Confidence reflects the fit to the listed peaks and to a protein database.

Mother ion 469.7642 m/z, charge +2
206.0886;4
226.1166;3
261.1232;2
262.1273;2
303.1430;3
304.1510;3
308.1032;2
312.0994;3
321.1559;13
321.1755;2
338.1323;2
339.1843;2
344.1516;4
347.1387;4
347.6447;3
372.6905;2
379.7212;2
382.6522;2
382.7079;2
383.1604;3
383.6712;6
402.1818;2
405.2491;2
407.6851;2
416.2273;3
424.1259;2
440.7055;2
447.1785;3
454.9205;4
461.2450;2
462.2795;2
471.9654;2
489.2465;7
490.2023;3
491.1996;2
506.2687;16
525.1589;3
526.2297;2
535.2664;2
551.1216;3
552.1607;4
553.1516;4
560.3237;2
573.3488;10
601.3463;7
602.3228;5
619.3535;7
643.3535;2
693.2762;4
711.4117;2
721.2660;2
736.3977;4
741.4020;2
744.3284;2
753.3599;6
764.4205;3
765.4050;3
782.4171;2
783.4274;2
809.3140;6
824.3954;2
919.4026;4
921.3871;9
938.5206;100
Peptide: YRLPAYR
Estimated probability: 0.90
Other possibilities: none in contention
Chemical formula: C44H67N13O10 | Share of listed intensity explained: 54% | Backbone bonds with an ion: 4 of 6 | Source protein: Methyltransferase (CCNA_02985, A0A0H3CAG4) | Location: 154-160 | Measured neutral mass: 937.514 Da
Peak identities: b(2)-NH3 (303.14) | y(2)-NH3 (321.16) | y(6)-NH3++ (379.72) | b(6)++ (382.71) | b(3)-NH3 (416.23) | prec-NH3++ (461.25) | y(4)-NH3 (489.25) | y(4) (506.27) | a(5) (573.35) | b(5) (601.35) | y(5)-NH3 (602.32) | y(5) (619.35) | b(6) (764.42) | prec (938.52)

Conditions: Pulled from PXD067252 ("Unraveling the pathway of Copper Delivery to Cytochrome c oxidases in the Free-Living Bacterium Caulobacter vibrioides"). Species: Caulobacter vibrioides NA1000. Experimental condition: strain: NA1000; material: whole cells. Proteins were subjected to digestion with trypsin. The mass spectrometer was timsTOF Pro.